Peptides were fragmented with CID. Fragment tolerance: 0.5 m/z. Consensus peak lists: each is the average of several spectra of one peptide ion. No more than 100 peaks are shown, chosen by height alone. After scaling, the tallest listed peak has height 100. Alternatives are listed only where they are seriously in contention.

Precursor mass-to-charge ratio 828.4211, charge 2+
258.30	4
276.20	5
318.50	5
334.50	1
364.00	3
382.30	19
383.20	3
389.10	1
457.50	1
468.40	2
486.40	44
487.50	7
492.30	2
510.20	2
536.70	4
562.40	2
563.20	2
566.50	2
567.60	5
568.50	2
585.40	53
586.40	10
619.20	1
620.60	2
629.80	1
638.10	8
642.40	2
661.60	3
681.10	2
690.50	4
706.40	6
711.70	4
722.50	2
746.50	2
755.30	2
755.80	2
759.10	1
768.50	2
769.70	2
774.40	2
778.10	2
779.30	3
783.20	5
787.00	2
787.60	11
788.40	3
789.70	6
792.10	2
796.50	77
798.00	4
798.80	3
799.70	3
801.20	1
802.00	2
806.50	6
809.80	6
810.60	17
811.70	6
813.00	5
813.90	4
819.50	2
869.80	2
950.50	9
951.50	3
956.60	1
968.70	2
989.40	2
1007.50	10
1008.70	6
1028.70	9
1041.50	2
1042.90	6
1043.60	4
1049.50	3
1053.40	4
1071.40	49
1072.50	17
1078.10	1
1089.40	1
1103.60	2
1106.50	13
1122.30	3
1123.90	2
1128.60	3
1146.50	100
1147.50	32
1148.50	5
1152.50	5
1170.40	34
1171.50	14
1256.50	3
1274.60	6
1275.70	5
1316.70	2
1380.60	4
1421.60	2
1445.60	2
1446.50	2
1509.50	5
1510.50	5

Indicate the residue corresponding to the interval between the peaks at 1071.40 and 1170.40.
Spacing 99.00 -> valine (V), residue mass 99.07.

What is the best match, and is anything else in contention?
M[Oxidation]SFKPVYSDVPIEK
P(correct): 0.99

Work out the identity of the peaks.
258.30 (y2-H2O), 276.20 (y2), 382.30 (b3), 383.20 (b3 isotope), 486.40 (y4), 487.50 (y4 isotope), 510.20 (b4), 585.40 (y5), 586.40 (y5 isotope), 638.10 (y11^2+), 706.40 (b6), 787.60 (y7), 788.40 (y7 isotope), 819.50 (p-H2O^2+), 950.50 (y8), 951.50 (y8 isotope), 1043.60 (a9), 1049.50 (y9), 1053.40 (b9-H2O), 1071.40 (b9), 1072.50 (b9 isotope), 1128.60 (y10-H2O), 1146.50 (y10), 1147.50 (y10 isotope), 1152.50 (b10-H2O), 1170.40 (b10), 1171.50 (b10 isotope), 1274.60 (y11), 1275.70 (y11 isotope), 1380.60 (b12)

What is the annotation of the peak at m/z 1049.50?
At m/z 1049.50: y9, corresponding to the last 9 residues (VYSDVPIEK), charge 1+.

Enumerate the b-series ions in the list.
b3, b4, b6, b9, b10 and b12.

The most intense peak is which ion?
The ion observed at m/z 1146.50 is y10. It represents the last 10 residues (PVYSDVPIEK), charge 1+.